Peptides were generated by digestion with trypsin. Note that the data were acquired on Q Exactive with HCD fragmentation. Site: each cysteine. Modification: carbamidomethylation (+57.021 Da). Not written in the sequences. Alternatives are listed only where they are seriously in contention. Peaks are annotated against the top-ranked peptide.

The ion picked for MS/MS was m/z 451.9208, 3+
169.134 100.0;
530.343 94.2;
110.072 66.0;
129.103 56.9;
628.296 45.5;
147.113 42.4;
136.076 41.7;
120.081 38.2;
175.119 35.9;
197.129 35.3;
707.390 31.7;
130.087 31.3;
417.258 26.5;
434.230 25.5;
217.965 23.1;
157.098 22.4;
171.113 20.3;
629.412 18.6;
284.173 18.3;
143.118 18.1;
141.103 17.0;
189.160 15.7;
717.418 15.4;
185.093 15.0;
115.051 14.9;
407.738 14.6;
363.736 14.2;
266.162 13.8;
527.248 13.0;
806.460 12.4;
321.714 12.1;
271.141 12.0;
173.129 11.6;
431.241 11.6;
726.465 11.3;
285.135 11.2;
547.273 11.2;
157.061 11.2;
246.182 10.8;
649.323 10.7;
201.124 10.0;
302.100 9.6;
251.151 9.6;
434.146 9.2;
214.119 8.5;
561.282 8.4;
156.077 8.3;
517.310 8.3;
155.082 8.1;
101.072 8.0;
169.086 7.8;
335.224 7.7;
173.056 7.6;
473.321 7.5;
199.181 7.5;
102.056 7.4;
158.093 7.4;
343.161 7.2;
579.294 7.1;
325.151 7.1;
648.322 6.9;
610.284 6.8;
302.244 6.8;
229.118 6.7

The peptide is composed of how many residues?
It contains 12 residues.

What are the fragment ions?
175.12 y1, 417.26 y2, 530.34 y3, 629.41 y4, 726.47 y5, 363.74 y5²⁺, 343.16 b4, 628.30 b7, 158.09 y1-NH3, 325.15 b4-H2O, 610.28 b7-H2O, 171.11 a2, 527.25 internal PGSLGD

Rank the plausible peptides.
#1 TPGSLGDPVLK[GG]R (0.99)